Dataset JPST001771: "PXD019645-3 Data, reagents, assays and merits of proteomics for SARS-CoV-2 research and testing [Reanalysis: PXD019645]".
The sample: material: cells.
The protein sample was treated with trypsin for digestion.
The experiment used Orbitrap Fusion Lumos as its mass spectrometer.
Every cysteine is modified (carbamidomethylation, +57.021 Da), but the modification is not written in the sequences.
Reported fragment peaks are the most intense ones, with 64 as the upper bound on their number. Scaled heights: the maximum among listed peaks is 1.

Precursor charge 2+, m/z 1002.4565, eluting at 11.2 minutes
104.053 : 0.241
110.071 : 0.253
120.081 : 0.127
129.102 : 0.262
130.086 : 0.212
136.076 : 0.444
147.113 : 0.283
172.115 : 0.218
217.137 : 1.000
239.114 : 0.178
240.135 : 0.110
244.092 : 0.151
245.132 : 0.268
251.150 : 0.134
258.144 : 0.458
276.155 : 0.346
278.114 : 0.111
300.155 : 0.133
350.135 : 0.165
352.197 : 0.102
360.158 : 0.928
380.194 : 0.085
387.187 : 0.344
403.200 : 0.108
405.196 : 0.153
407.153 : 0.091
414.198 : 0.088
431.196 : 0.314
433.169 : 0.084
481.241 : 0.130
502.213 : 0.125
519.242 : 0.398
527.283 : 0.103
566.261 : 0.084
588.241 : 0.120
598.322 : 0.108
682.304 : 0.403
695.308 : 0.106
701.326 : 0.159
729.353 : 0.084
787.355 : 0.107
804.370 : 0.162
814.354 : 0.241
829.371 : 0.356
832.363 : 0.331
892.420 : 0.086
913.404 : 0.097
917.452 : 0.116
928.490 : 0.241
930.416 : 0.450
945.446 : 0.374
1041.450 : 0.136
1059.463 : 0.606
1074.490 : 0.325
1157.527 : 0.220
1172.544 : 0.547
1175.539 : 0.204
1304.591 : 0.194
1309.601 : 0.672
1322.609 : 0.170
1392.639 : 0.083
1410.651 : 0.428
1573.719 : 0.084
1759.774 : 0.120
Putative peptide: MIDAYTHLETFYNEEK (99%)
Chemical formula: C90H130N20O30S
Error: +0.1 ppm
Measured neutral mass: 2002.898 Da
Residues whose order the peaks leave open: M1-I2
Fragment assignments:
a2+	217.137
b3+	360.158
y10+	1309.601
y8+	1059.463
y9+	1172.544
y2-H2O+	258.144
y7+	930.416
immonium Y	136.076
y11+	1410.651
y5+	682.304
y4+	519.242
b8+	945.446
y6+	829.371
y2+	276.155
y3-H2O+	387.187
b7+	832.363
b9+	1074.490
b4+	431.196
y1+	147.113
b2+	245.132
y1-H2O+	129.102
immonium H	110.071
immonium M	104.053
b7-H2O+	814.354
b10-H2O+	1157.527
y1-NH3+	130.086
b10+	1175.539
b11-H2O+	1304.591
int. TH	239.114
b11+	1322.609
int. DAY	350.135
a7+	804.370
y3+	405.196
int. NE	244.092
y8-H2O+	1041.450
int. HL	251.150
int. IDA	300.155
int. THLE	481.241
immonium F	120.081
y4-NH3+	502.213
y14+	1759.774
a8+	917.452
int. YN	278.114
a4+	403.200
y12++	787.355
b6+	695.308
int. THL	352.197
int. YNE	407.153
int. HLE	380.194
y12+	1573.719
y11-H2O+	1392.639